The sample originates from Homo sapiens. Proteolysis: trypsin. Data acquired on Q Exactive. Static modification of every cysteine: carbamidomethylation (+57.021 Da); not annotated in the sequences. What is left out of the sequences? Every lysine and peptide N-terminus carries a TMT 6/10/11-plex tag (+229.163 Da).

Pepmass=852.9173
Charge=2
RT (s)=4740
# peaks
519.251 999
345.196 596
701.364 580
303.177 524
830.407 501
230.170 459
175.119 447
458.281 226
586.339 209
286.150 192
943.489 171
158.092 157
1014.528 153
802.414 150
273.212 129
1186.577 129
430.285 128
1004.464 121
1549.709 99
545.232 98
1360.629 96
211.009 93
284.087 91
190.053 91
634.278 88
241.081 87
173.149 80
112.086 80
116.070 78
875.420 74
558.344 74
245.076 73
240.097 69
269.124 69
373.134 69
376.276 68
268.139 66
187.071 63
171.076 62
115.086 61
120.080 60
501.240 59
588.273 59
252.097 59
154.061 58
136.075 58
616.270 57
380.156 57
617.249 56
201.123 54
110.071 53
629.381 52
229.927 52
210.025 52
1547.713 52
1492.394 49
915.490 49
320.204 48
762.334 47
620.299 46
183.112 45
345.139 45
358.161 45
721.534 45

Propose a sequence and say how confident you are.
  DLQDELAGN[+0.9840]SEQR	high, 99%

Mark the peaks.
{"imm R-NH3": 112.086, "y1-NH3": 158.092, "y1": 175.119, "intact tag": 230.170, "int DE": 245.076, "y2-NH3": 286.150, "y2": 303.177, "int SEQ": 345.139, "b1": 345.196, "int DEL": 358.161, "int QDE": 373.134, "a2": 430.285, "b2": 458.281, "y4-H2O": 501.240, "y4": 519.251, "a3": 558.344, "b3": 586.339, "y5-H2O": 616.270, "y5-NH3": 617.249, "y5": 634.278, "b4": 701.364, "y7": 762.334, "a5": 802.414, "b5": 830.407, "y8": 875.420, "a6": 915.490, "b6": 943.489, "y9": 1004.464, "b7": 1014.528, "b9": 1186.577, "y12": 1360.629}

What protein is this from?
Structural maintenance of chromosomes protein 3 (SMC3, Q9UQE7), residues 311 to 323.

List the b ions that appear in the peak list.
b1, b2, b3, b4, b5, b6, b7 and b9.

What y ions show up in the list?
y1, y2, y4, y5, y7, y8, y9 and y12.